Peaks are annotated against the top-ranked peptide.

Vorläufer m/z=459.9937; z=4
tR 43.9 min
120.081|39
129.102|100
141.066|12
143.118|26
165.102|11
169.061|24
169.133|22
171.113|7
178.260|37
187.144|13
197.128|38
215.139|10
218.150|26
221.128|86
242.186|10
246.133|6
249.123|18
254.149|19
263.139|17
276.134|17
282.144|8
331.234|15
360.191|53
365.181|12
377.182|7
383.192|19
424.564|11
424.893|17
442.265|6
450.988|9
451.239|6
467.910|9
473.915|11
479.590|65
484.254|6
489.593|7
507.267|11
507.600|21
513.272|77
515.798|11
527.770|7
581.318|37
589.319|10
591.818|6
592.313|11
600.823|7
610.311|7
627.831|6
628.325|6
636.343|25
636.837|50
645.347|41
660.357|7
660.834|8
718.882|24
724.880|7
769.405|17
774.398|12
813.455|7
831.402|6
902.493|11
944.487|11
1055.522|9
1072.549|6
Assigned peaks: y2+ 218.15 | y3+ 331.23 | y5+ 589.32 | y6+ 660.36 | y7+ 774.40 | y8+ 902.49 | y9++ 515.80 | y10++ 581.32 | y11++ 645.35 | y12++ 718.88 | y12+++ 479.59 | y13++ 769.41 | y13+++ 513.27 | y4-H2O+ 442.27 | y11-H2O++ 636.34 | y11-NH3++ 636.84 | b2-H2O+ 169.06 | b3-H2O+ 282.14 | b4-H2O+ 383.19 | int GL-CO 143.12 | int GL 171.11 | int LT-CO 187.14 | int LT-H2O 197.13 | int LT 215.14 | int TF-CO 221.13 | int LK 242.19 | int TF 249.12 | int FQ 276.13 | int TFQ 377.18 | imm F 120.08
Sequence: EGLTFQMKKNAEELKA (firm)
Mods: none | Matched intensity: 60% | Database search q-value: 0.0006 | Protein: Apolipoprotein A-IV (APOA4, P06727) | Position in protein: 239-254 | Neutral mass: 1835.946 Da | Order not shown by the fragments: E1-L3, K15-A16

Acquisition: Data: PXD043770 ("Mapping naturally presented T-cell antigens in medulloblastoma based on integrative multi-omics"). The sample was prepared from Homo sapiens. Sample conditions: material: brain tumor tissue; clinical group: medulloblastoma; extract: HLA class II immunoprecipitation (Tü39 and L243). The spectra come from peptides that were not subjected to protease digestion. Acquired on Orbitrap Fusion Lumos with HCD.